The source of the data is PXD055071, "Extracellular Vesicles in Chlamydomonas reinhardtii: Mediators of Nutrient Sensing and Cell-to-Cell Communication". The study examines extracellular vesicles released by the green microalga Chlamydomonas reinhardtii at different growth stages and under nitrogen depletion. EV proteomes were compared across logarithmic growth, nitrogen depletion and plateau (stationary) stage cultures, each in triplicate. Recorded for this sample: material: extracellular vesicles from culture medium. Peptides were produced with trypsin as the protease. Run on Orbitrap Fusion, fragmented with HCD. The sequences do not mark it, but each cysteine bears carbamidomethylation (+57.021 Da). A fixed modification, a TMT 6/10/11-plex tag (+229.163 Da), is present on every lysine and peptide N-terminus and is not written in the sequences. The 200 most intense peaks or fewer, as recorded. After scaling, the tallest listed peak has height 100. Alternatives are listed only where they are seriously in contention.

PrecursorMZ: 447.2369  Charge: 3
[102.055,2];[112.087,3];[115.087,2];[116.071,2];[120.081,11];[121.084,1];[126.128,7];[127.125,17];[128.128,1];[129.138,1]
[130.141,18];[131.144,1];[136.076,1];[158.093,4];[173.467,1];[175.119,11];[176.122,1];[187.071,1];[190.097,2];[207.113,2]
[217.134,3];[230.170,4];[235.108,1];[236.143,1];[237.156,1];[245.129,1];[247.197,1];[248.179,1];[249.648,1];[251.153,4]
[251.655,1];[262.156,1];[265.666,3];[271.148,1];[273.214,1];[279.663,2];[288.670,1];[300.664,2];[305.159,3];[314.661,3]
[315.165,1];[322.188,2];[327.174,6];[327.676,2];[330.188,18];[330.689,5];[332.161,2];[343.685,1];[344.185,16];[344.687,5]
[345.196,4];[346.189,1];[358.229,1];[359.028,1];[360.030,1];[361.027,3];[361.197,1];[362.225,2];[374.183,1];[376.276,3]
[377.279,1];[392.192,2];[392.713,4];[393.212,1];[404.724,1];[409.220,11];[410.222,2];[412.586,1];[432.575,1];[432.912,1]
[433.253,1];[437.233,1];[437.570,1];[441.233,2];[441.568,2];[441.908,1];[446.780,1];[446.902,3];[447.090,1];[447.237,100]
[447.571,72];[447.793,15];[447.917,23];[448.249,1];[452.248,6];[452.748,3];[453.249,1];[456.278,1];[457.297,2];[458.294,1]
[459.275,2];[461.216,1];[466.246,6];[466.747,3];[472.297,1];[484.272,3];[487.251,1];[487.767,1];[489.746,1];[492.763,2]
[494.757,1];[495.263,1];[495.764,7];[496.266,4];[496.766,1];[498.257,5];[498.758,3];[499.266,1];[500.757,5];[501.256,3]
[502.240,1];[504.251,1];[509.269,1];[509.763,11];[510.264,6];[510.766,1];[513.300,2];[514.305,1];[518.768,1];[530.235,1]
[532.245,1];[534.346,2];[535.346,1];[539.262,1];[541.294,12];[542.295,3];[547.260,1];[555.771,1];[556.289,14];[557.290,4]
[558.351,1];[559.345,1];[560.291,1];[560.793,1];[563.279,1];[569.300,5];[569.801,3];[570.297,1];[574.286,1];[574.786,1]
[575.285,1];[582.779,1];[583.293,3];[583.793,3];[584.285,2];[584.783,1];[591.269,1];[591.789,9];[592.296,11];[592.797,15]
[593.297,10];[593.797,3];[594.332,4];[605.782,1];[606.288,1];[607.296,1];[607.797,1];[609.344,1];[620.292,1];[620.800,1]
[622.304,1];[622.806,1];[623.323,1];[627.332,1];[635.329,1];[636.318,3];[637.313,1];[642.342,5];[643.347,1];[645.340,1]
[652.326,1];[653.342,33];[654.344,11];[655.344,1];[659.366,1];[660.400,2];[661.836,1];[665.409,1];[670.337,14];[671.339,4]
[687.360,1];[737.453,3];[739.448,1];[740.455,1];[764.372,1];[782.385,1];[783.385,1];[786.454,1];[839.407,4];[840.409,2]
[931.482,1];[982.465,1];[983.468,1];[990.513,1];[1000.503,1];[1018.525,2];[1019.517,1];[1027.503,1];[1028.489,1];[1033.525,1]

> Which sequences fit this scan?
DRGEPFSFR
Reliability: 99%

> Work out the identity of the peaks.
imm. E	102.055
imm. R-NH3	112.087
imm. F	120.081
imm. F iso1	121.084
reporter	126.128
reporter	127.125
reporter	128.128
reporter	129.138
reporter	130.141
reporter	131.144
y(1)-NH3	158.093
y(1)	175.119
y(1) iso1	176.122
int(GE)	187.071
int(FS-CO)	207.113
int(PF-CO)	217.134
cleaved tag	230.170
int(FS)	235.108
int(PF)	245.129
b(2) 2+	251.153
b(2) 2+ iso1	251.655
b(3)-NH3 2+	271.148
b(3) 2+	279.663
y(2)-NH3	305.159
y(2)	322.188
y(5) 2+	327.174
y(5) 2+ iso1	327.676
int(PFS)	332.161
b(4) 2+	344.185
b(4) 2+ iso1	344.687
b(1)	345.196
y(3)-NH3	392.192
b(5) 2+	392.713
b(5) 2+ iso1	393.212
y(3)	409.220
y(3) iso1	410.222
precursor-H2O 3+	441.233
precursor-H2O 3+ iso1	441.568
precursor 3+	447.237
precursor 3+ iso1	447.571
b(6) 2+	466.246
b(6) 2+ iso1	466.747
b(2)-NH3	484.272
y(8)-NH3 2+	489.746
y(8) 2+	498.257
y(8) 2+ iso1	498.758
b(7)-H2O 2+	500.757
b(7)-H2O 2+ iso1	501.256
b(7) 2+	509.763
b(7) 2+ iso1	510.264
b(7) 2+ iso2	510.766
y(4)-NH3	539.262
b(3)-NH3	541.294
b(3)-NH3 iso1	542.295
y(4)	556.289
y(4) iso1	557.290
b(8)-H2O 2+	574.286
b(8)-H2O 2+ iso1	574.786
b(8)-H2O 2+ iso2	575.285
b(8) 2+	583.293
b(8) 2+ iso1	583.793
y(5)-H2O	635.329
y(5)-NH3	636.318
y(5)	653.342
y(5) iso1	654.344
y(5) iso2	655.344
a(4)	659.366
b(4)-NH3	670.337
b(4)-NH3 iso1	671.339
b(4)	687.360
y(6)-H2O	764.372
y(6)	782.385
y(6) iso1	783.385
y(7)	839.407
y(7) iso1	840.409
b(6)	931.482
b(7)-H2O	1000.503
b(7)	1018.525

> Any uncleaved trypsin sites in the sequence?
1, located after R2.

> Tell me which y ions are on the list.
y1, y2, y3, y4, y5, y6, y7 and y8.